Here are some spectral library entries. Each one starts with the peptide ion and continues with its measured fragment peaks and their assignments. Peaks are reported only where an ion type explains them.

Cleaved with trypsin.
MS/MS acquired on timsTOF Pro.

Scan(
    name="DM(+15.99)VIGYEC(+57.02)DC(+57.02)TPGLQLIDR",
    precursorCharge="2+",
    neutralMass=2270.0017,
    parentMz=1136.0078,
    mz=[290.146,362.135,403.230,447.226,475.221,516.311,532.239,644.367,667.306,695.304,824.347,870.384,911.525,1012.584,1069.486,1287.629,1360.479,1576.707,1909.879,2008.950,2271.004],
    intensity=[3,11,2,4,6,6,2,5,2,6,2,1,19,2,2,1,5,3,7,3,100],
    annotation=["y2","b3","y3","a4","b4","y4","b5","y5","a6","b6","b7","y14++","y8","y9","y18-H2O++","y11","b11","y13","y16","y17","parent"]
)
Probability correct: 99%